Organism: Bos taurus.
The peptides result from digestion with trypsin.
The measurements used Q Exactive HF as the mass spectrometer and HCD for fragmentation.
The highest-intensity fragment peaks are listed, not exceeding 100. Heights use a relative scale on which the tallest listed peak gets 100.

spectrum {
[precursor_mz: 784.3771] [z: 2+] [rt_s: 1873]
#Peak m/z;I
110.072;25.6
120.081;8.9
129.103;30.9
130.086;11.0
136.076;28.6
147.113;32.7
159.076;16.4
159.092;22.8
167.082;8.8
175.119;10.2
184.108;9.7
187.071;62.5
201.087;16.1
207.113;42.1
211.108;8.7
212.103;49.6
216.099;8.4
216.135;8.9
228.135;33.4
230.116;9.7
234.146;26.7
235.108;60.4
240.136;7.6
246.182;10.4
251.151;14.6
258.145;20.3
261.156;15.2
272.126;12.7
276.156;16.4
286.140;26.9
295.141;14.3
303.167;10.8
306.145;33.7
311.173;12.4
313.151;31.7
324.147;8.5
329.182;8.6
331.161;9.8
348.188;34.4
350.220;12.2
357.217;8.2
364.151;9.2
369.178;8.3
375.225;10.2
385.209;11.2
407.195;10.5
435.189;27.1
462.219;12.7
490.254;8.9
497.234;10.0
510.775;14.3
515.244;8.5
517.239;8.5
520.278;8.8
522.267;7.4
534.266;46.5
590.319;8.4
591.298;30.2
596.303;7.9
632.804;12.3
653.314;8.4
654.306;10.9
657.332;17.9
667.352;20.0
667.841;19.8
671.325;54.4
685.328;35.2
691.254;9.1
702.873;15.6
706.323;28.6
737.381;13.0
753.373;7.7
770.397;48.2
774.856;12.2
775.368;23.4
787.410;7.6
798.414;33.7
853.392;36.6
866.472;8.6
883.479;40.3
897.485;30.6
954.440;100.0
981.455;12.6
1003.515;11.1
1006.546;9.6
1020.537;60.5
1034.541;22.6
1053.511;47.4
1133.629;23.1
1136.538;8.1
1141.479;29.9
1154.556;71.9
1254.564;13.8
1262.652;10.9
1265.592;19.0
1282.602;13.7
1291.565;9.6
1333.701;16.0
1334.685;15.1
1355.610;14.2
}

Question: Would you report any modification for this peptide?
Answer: None to report.

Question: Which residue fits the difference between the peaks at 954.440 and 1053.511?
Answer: Observed difference: 99.071. Matching residue: valine (V). Residue mass: 99.068.

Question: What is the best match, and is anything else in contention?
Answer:
1. GEVQTVTFDTDEVK (99%)

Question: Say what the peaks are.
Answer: 147.113 y1 | 246.182 y2 | 375.225 y3 | 490.254 y4 | 591.298 y5 | 706.323 y6 | 853.392 y7 | 954.440 y8 | 1053.511 y9 | 1154.556 y10 | 1282.602 y11 | 187.071 b2 | 286.140 b3 | 515.244 b5 | 129.103 y1-H2O | 130.086 y1-NH3 | 357.217 y3-H2O | 1136.538 y10-H2O | 1265.592 y11-NH3 | 632.804 y11-H2O(2+) | 497.234 b5-H2O | 596.303 b6-H2O | 159.076 a2 | 258.145 a3 | 775.368 precursor-H2O(2+) | 311.173 internal-VQT-H2O | 329.182 internal-VQT | 364.151 internal-TFD | 120.081 immonium F
Further peaks fit a co-eluting peptide: YAAELHLVHWNSK (2+), giving 234.146 y2 | 235.108 b2 | 306.145 b3 | 348.188 y3 | 435.189 b4 | 534.266 y4 | 671.325 y5 | 685.328 b6 | 770.397 y6 | 798.414 b7 | 883.479 y7 | 897.485 b8 | 1020.537 y8 | 1034.541 b9 | 1333.701 y11